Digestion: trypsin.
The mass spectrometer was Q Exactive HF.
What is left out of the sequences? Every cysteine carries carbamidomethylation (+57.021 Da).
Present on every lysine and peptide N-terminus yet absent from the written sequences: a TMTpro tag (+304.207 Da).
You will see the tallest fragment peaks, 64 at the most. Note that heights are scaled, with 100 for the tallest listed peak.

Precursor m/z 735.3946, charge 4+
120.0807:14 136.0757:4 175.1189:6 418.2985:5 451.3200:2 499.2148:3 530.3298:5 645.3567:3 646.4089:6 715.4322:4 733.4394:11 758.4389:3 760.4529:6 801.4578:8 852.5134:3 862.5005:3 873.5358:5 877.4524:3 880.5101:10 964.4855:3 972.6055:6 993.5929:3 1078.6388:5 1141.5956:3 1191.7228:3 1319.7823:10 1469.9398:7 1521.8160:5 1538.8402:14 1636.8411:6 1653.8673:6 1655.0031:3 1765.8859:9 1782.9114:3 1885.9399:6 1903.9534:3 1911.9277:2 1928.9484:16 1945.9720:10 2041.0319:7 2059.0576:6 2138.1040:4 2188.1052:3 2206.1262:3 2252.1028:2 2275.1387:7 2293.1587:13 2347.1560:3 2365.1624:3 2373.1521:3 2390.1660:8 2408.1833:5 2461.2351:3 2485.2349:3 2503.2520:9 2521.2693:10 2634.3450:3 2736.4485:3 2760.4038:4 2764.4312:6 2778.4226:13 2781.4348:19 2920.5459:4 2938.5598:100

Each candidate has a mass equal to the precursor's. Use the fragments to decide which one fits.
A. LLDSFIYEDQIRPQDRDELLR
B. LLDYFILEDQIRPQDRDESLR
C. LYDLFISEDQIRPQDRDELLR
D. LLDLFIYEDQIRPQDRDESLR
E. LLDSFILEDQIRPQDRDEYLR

Pick A, LLDSFIYEDQIRPQDRDELLR. Compare the matched b and y ions: 21 for A, 7 for B, 12 for C, 7 for D and 13 for E.

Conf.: secure, 99%
Explained peaks:
mz,ion
2938.5598,precursor
1928.9484,y15-NH3
1538.8402,y12
120.0807,F immonium
2293.1587,y18
733.4394,b4
2521.2693,y20
880.5101,b5
1945.9720,y15
1765.8859,y14-NH3
2503.2520,y20-H2O
801.4578,y6
2390.1660,y19-H2O
2275.1387,y18-H2O
2041.0319,y16-H2O
646.4089,b3
2764.4312,b20
175.1189,y1
1653.8673,y13
1636.8411,y13-NH3
2059.0576,y16
2408.1833,y19
1521.8160,y12-NH3
418.2985,b1
530.3298,y4
136.0757,Y immonium
715.4322,b4-H2O
2138.1040,b15
993.5929,b6
2206.1262,y17
2634.3450,b19-NH3
1141.5956,y9
2188.1052,y17-H2O
1782.9114,y14
852.5134,a5
862.5005,b5-H2O
645.3567,y5
964.4855,y15-H2O++
2736.4485,a20